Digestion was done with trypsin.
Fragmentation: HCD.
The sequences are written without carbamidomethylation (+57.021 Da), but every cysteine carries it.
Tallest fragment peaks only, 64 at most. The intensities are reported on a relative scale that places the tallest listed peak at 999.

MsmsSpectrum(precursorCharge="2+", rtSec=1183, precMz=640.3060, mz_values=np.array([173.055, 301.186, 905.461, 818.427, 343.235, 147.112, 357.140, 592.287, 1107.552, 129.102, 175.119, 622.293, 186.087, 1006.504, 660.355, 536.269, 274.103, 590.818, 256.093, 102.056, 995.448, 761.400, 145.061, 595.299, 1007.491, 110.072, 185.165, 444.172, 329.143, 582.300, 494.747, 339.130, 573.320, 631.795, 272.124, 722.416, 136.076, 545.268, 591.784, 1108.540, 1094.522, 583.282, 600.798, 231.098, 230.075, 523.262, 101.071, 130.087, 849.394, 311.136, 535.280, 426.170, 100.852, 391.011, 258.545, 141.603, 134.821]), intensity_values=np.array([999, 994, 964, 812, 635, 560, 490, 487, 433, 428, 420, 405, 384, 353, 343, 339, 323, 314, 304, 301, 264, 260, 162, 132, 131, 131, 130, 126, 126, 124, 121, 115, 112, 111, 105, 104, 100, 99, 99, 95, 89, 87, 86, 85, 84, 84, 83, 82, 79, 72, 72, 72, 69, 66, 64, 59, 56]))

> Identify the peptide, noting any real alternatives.
[+43.0058]-ETTSGTSTEPVK (99%)

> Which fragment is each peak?
102.056: imm E
129.102: y1-H2O
130.087: y1-NH3
145.061: a1
147.112: y1
173.055: b1
231.098: internal-TE
256.093: b2-H2O
274.103: b2
343.235: y3
357.140: b3-H2O
444.172: b4-H2O
494.747: y10-H2O(2+)
545.268: y11-H2O(2+)
573.320: y5
631.795: precursor-NH3(2+)
660.355: y6
761.400: y7
818.427: y8
905.461: y9
1006.504: y10
1107.552: y11

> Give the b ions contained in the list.
b1 and b2.

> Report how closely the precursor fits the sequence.
Theoretical m/z 640.3042; mass error +2.7 ppm.

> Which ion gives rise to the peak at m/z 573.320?
The ion y5 gives the peak at m/z 573.320; it corresponds to the last 5 residues (TEPVK), charge 1+.

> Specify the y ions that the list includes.
y1, y3, y5, y6, y7, y8, y9, y10 and y11.